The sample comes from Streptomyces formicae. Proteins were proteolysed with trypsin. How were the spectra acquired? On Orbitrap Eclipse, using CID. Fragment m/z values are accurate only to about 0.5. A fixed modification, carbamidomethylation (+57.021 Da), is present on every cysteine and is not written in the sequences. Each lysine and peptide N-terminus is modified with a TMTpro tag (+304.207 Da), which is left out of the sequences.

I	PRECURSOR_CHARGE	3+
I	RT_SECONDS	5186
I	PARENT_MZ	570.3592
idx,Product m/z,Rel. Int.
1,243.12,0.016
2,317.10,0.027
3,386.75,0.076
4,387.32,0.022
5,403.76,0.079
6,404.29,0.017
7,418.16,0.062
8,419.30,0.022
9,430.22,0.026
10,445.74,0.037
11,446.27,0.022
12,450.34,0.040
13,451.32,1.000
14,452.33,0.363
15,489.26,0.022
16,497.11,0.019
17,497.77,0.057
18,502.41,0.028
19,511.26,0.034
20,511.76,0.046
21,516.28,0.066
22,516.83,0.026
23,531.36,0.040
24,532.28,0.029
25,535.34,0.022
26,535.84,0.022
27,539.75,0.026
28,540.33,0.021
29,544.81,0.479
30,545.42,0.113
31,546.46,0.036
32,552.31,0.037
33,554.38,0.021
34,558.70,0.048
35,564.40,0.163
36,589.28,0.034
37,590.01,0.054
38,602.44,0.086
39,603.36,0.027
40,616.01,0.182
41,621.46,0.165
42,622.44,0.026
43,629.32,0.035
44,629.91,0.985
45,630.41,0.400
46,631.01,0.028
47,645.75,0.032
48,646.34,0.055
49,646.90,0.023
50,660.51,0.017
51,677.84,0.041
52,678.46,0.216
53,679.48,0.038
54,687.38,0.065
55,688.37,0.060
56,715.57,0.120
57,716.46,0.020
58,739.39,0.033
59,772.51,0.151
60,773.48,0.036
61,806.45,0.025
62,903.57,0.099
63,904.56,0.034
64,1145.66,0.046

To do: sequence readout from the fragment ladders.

The precursor sits at m/z 570.3592 with charge 3+, so the neutral mass is 1708.056 Da.

y series read C-terminus first; origin at water plus a proton (19.018):
y1 451.32: +432.30 = K(+304.21)
y2 564.40: +113.08 = L/I
y3 621.46: +57.06 = G
y4 678.46: +57.00 = G
y5 806.45: +127.99 = Q
The gap from the last y ion to the whole peptide (MH+) is 902.61, which corresponds to a stretch that the mass alone does not identify

b ions, from the N-terminus, starting at a proton (1.007):
b 602.44: +601.43 = a gap consistent with C(+57.02) + H, after taking off the terminal +304.21
b 715.57: +113.13 = L/I
b 772.51: +56.94 = G
b 903.57: +131.06 = M
b 1145.66: +242.09 = a gap consistent with E + L/I, or N + Q
The gap from the last b ion to the whole peptide (MH+, less water) is 545.39, which corresponds to a gap consistent with K(+304.21) + L/I

Reading, N- to C-terminus: <gap 601.43>LGMQGGLK (unresolved stretches are given as masses). L stands for leucine or isoleucine, which have the same mass.

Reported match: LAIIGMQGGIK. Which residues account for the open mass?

The gap of 601.43 is (tmtpro)-LAI, calculated 601.412.
Peptide mass: 1708.057 Da (calculated).

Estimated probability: 99%
Peak annotations: b5++ = 386.75, y5++ = 403.76, y1+ = 451.32, y7++ = 497.77, b7++ = 516.28, b8-H2O++ = 535.84, b8++ = 544.81, y8++ = 554.38, y2+ = 564.40, b3+ = 602.44, b3+ iso1 = 603.36, y3+ = 621.46, y3+ iso1 = 622.44, b10++ = 629.91, y10++ = 646.34, y4-H2O+ = 660.51, y4+ = 678.46, y4+ iso1 = 679.48, b4+ = 715.57, b4+ iso1 = 716.46, b5+ = 772.51, b5+ iso1 = 773.48, y5+ = 806.45, b6+ = 903.57, b6+ iso1 = 904.56, b9+ = 1145.66